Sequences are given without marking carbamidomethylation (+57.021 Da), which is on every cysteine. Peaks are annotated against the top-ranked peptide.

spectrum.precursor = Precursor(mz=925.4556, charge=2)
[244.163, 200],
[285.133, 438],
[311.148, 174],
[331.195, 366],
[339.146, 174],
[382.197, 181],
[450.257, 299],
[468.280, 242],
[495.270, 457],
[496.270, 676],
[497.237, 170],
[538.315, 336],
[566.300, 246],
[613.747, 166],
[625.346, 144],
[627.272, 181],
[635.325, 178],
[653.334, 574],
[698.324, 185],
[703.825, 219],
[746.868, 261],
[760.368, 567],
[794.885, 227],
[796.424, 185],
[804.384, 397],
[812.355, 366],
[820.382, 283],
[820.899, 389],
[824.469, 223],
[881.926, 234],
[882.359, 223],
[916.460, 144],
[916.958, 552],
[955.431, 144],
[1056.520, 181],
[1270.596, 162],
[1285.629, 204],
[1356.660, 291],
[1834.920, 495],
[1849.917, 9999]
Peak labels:
ion	m/z
y2 +PK	244.163
y3 +S	331.195
y15++	746.868
y16++ +F	820.382
b4	495.270
b5 +A	566.300
b6 +S	653.334
b14++	703.825
b15++ +L	760.368
b6-H2O	635.325
b16-H2O++	794.885
prec-H2O++	916.460
prec-NH3++	916.958
Candidate peptides:
- PLFHASAAGQSDSHLSPK (0.90)
Mass error: -8.2 ppm | Bonds covered: 8 of 17 | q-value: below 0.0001 | Source protein: TonB-dependent outer membrane channel HutA (hutA, A0A0H3CA06) | Residues: 455-472 | Species: Caulobacter vibrioides | Measured neutral mass: 1848.897 Da | Cleavage: one end was not made by the enzyme

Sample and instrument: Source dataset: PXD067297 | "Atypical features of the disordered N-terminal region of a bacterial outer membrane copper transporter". Source species: Caulobacter vibrioides NA1000. Sample details: strain: NA1000; medium: PYE. The digesting enzyme was trypsin. The mass spectrometer used for acquisition was timsTOF Pro.